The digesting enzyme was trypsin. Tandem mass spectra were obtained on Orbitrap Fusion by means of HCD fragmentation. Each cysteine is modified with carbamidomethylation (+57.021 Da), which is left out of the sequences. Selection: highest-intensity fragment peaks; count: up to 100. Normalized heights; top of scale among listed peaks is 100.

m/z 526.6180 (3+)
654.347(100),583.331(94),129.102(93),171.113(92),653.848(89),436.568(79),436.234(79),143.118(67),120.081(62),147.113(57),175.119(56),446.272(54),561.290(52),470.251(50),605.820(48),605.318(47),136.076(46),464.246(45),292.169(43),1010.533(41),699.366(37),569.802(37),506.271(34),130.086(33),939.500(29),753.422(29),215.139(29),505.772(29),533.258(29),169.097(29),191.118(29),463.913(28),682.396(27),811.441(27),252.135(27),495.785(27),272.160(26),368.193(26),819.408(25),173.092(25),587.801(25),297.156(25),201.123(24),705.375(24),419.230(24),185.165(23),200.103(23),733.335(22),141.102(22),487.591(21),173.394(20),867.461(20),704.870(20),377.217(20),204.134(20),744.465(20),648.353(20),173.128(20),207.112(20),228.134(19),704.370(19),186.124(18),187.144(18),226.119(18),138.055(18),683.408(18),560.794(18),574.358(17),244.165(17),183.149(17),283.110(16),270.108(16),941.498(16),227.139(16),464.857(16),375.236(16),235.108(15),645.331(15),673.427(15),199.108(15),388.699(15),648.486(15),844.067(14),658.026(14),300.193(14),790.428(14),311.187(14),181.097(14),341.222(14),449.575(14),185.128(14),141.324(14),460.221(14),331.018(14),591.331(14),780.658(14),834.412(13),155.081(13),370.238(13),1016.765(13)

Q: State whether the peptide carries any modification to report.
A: No, none to report.

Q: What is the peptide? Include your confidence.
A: VATPAQAQEVHASLR (prob. 99%)

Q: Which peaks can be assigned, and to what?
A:
143.118  a2+
171.113  b2+
175.119  y1+
244.165  a3+
272.160  b3+
292.169  y5++
297.156  int PAQ
368.193  int PAQA
375.236  y3+
436.234  y12+++
436.568  y12+++ isotope
446.272  y4+
470.251  y8++
505.772  y9++
506.271  y9++ isotope
560.794  y10-H2O++
561.290  y10-NH3++
569.802  y10++
583.331  y5+
605.318  y11++
605.820  y11++ isotope
645.331  y12-NH3++
653.848  y12++
654.347  y12++ isotope
682.396  y6+
704.370  y13++
704.870  y13++ isotope
705.375  y13++ 2nd isotope
811.441  y7+
939.500  y8+
1010.533  y9+